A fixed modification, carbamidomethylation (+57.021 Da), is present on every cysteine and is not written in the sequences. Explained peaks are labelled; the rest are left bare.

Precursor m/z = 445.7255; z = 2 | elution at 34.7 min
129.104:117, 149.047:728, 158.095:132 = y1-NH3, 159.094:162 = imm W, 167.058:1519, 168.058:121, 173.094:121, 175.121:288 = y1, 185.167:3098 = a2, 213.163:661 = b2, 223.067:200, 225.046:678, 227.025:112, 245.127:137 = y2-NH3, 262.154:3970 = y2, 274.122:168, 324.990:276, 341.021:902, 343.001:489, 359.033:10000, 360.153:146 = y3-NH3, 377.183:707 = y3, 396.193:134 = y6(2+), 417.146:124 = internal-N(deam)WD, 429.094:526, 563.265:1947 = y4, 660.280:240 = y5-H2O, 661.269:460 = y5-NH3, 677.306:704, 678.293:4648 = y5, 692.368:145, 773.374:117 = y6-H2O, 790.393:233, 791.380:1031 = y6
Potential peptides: {"VLN(deam)WDSR": "99%"}
Mods: deamidation on N3; Theoretical neutral mass: 889.4294 Da; Precursor error: +7.9 ppm; Cleavages seen: 6 of 6; Measured neutral mass: 889.436 Da; Residues whose order the peaks leave open: none

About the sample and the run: Material from Homo sapiens was analysed. Peptides were generated by digestion with trypsin. Fragmentation type: HCD.